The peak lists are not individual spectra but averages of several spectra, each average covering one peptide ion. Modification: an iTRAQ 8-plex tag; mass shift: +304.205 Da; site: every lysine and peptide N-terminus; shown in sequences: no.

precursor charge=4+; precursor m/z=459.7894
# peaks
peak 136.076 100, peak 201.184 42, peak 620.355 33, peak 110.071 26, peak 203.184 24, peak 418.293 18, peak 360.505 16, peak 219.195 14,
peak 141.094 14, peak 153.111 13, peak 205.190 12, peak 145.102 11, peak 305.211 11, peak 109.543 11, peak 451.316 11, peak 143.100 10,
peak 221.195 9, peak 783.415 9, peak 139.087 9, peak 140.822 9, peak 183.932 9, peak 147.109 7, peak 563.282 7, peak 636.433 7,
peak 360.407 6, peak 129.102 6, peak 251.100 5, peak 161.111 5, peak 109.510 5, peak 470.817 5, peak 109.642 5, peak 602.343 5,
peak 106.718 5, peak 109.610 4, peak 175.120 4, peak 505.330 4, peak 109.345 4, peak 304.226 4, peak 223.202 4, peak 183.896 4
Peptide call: LSDYIGKK
Probability: 99%
Molecular formula: C63[13C]21H142N19[15N]3O22; Calculated mass: 1835.1285 Da; Explained intensity: 39%; Bond coverage: 6 of 7; Protein: 2-Cys peroxiredoxin BAS1, chloroplastic (BAS1, Q96291); Residues: 97-104; Protein's organism: Arabidopsis thaliana
Peak annotations: immonium Y 136.076, cleaved tag 305.211, b1 418.293, y1 451.316, y3++ 470.817, b2 505.330, b3-H2O 602.343, b3 620.355, b4 783.415

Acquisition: The sample comes from Arabidopsis thaliana. Which fragmentation method? HCD.